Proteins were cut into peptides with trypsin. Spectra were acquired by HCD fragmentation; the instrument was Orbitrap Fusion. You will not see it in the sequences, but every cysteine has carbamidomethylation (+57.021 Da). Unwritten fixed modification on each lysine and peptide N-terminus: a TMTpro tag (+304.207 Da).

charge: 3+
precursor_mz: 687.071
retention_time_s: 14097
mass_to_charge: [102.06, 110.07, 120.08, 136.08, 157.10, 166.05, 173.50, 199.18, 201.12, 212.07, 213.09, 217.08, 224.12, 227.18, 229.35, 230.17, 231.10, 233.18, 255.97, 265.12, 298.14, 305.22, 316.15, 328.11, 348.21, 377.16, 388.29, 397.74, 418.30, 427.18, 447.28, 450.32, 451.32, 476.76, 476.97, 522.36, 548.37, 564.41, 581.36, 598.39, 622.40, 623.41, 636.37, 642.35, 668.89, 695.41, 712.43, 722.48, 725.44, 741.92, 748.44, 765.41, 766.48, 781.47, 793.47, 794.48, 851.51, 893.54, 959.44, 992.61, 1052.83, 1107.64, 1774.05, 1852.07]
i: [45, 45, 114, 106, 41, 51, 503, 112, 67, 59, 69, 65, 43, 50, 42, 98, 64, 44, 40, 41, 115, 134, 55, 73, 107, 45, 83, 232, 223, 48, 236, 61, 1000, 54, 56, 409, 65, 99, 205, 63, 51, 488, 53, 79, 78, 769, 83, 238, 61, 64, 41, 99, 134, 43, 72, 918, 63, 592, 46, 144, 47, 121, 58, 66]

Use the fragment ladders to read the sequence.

Taking the precursor at m/z 687.071 with its charge of 3+, we get a neutral mass of 2058.191 Da.

y ions: C-terminus first, starting mass water plus a proton (19.018):
y1 451.32: +432.30 = K(+304.21)
y2 522.36: +71.04 = A
y3 623.41: +101.05 = T
y4 722.48: +99.07 = V
y5 851.51: +129.03 = E
Subtract the last y ion from the whole peptide (MH+): 1207.69 = unidentified residues

b ladder, read from the N-terminal end, beginning with a proton (1.007):
b1 418.30: +417.29 = L/I with the terminal +304.21
b2 581.36: +163.06 = Y
b3 695.41: +114.05 = N
b4 794.48: +99.07 = V
b5 893.54: +99.06 = V
b6 992.61: +99.07 = V
b7 1107.64: +115.03 = D

Joining the ladders at b 1107.64 and y 851.51: 101.06 = T

The assignment is LYNVVVDTEVTAK, and calculation gives its mass as 2058.186 Da. Telling L from I takes more than these masses.

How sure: 0.99
Fragment assignments:
451.32	y1
794.48	b4
695.41	b3
893.54	b5
623.41	y3
522.36	y2
722.48	y4
418.30	b1
581.36	b2
992.61	b6
305.22	intact tag
766.48	a4
1107.64	b7
298.14	internal VDT-H2O
136.08	imm Y
213.09	internal TE-H2O
201.12	internal VT
217.08	internal DT
231.10	internal TE
851.51	y5
316.15	internal VDT
102.06	imm E